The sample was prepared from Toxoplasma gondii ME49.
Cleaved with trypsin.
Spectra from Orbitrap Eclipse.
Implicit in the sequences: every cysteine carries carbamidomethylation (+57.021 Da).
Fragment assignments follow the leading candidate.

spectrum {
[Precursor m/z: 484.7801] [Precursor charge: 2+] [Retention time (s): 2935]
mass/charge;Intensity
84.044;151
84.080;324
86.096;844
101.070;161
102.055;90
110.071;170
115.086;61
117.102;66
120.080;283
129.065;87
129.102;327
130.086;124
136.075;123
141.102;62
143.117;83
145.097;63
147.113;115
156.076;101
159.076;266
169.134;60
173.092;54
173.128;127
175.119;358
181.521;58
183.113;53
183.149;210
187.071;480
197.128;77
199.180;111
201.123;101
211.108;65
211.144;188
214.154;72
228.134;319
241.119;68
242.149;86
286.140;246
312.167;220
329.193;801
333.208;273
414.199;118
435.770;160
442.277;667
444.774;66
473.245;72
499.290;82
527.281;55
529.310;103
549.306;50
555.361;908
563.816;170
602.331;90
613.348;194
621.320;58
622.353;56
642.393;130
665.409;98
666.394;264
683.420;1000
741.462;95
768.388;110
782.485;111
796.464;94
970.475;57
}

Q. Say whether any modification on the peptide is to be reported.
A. The answer is no.

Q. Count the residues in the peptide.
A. The peptide is 9 residues long.

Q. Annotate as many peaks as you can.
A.
175.119: y1
329.193: y3
442.277: y4
555.361: y5
683.420: y6
782.485: y7
187.071: b2
286.140: b3
414.199: b4
527.281: b5
312.167: y3-NH3
666.394: y6-NH3
622.353: b6-H2O
159.076: a2
499.290: a5
183.149: int. IP-CO
211.144: int. IP
214.154: int. QI-CO
228.134: int. VQ
242.149: int. QI
84.044: immonium Q-NH3
86.096: immonium L/I
101.070: immonium Q

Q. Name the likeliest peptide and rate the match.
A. DAVQIIPGR
Estimated confidence: 99%

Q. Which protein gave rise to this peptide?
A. protein-tyrosine-phosphatase (TGME49_314430, A0A125YZF0), residues 18 to 26.

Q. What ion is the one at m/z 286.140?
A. Peak at m/z 286.140, assigned b3: the first 3 residues (DAV), charge 1+.